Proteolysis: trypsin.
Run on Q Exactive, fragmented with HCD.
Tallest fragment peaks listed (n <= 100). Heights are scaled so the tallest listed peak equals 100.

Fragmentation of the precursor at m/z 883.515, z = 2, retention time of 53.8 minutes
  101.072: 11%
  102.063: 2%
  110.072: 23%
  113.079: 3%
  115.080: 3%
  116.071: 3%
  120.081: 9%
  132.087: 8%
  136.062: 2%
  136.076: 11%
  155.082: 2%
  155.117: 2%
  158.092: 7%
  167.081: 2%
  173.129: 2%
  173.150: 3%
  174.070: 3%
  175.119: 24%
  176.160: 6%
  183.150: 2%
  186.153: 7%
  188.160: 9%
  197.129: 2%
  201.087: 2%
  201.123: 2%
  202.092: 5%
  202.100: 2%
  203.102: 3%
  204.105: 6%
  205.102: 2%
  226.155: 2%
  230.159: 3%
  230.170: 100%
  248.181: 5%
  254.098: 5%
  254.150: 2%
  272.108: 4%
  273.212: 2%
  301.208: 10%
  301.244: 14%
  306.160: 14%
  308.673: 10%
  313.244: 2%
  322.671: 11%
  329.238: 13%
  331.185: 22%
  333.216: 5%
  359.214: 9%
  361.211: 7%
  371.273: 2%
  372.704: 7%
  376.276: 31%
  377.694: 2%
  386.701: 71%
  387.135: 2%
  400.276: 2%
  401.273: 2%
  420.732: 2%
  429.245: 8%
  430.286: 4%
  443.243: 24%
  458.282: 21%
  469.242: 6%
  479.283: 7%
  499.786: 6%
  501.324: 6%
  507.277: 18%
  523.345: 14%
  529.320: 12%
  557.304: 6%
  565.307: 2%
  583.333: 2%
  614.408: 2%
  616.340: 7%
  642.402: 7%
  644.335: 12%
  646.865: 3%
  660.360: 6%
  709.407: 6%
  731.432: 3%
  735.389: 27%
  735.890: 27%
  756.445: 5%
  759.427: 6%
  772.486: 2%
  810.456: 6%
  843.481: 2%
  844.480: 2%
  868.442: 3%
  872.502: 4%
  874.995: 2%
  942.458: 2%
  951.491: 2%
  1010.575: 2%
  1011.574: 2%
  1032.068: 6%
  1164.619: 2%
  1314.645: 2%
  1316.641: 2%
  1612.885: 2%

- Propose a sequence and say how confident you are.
  [+229.1629]-VEALNSLTGEFK[+229.1629], probability 0.99

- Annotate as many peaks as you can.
  120.081 immonium F, 230.170 tag ion, 301.244 a_1, 329.238 b_1, 376.276 y_1, 430.286 a_2, 458.282 b_2, 501.324 a_3, 523.345 y_2, 529.320 b_3, 614.408 a_4, 642.402 b_4, 709.407 y_4, 756.445 b_5, 810.456 y_5, 843.481 b_6, 874.995 precursor-NH3²⁺, 1010.575 y_7, 1011.574 y_7 iso1